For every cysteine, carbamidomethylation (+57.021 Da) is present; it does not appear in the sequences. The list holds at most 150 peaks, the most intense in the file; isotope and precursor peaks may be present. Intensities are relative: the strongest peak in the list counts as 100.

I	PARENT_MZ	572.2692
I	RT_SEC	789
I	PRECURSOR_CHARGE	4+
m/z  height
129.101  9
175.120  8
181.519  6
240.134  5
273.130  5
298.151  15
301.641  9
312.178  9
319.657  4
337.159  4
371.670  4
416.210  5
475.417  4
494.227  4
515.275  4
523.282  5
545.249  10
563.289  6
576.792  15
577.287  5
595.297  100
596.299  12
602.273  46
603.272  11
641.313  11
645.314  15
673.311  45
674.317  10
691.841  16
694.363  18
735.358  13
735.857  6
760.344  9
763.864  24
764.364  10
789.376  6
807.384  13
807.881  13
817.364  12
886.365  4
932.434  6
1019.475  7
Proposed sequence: RVCEGASGSTESDQKVPGEHR (prob. 99%)
Molecular formula: C90H148N32O36S
Calculated mass: 2285.0455 Da
Precursor error: +1.0 ppm
Explained intensity: 87%
Bond coverage: 13 of 20
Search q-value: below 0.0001
Taxon: Toxoplasma gondii
Neutral mass: 2285.048 Da
Residues the ladder does not order: R1-C3, S12-K15, P17-E19
Annotation: 175.120 is y1; 312.178 is y2; 595.297 is y5; 298.151 is y5 2+; 694.363 is y6; 576.792 is y10 2+; 641.313 is y11 2+; 691.841 is y12 2+; 735.358 is y13 2+; 763.864 is y14 2+; 807.384 is y15 2+; 416.210 is b3; 545.249 is b4; 273.130 is b4 2+; 602.273 is b5; 301.641 is b5 2+; 673.311 is b6; 337.159 is b6 2+; 760.344 is b7; 817.364 is b8; 371.670 is b7-H2O 2+; 494.227 is b10-H2O 2+; 645.314 is a6; 596.299 is y5 M+1; 603.272 is b5 M+1; 674.317 is b6 M+1; 735.857 is y13 2+ M+1; 764.364 is y14 2+ M+1; 807.881 is y15 2+ M+1

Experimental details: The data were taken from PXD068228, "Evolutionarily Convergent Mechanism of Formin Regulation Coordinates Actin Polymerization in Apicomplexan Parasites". Origin (species): Toxoplasma gondii ME49. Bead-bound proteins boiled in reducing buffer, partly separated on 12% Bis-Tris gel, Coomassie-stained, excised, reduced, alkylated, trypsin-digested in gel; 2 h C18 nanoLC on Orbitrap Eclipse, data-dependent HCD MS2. Sample details: strain: ME49; extract: in-gel tryptic digest. Digestion of the proteins employed trypsin. Instrument: Orbitrap Eclipse.